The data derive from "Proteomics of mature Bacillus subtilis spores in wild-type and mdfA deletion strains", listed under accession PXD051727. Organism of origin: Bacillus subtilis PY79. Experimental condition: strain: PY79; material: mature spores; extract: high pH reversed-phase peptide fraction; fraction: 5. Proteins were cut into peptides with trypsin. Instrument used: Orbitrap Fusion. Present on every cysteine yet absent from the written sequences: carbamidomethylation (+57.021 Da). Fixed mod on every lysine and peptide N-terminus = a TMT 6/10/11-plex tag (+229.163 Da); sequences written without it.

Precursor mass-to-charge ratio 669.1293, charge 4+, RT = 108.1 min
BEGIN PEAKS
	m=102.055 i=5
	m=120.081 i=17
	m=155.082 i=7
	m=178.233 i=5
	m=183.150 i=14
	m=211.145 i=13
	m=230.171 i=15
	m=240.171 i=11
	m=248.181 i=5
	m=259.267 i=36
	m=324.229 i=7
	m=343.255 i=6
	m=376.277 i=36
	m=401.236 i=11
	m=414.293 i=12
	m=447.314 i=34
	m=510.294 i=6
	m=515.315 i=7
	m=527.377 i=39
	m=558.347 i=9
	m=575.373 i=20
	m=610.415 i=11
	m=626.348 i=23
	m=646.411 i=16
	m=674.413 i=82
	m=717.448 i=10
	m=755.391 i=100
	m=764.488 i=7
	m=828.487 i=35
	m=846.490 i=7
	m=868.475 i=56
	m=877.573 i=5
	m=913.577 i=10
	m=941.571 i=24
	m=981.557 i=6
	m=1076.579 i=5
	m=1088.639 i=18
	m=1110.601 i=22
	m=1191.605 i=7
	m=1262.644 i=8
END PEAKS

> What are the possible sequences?
IAIM(ox)PGIFPIIADTEEAAQAK
Assignment confidence: almost certain
Could also be: none

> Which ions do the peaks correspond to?
376.277  y1
447.314  y2
575.373  y3
646.411  y4
717.448  y5
846.490  y6
1076.579  y8
1191.605  y9
1262.644  y10
343.255  b1
414.293  b2
527.377  b3
674.413  b4
828.487  b6
941.571  b7
1088.639  b8
558.347  y3-NH3
610.415  b4-CH4SO
764.488  b6-CH4SO
877.573  b7-CH4SO
913.577  a7
155.082  internal PG
183.150  internal PI-CO
211.145  internal PI
324.229  internal PII
510.294  internal PIIAD
102.055  imm(E)
120.081  imm(F)
230.171  whole tag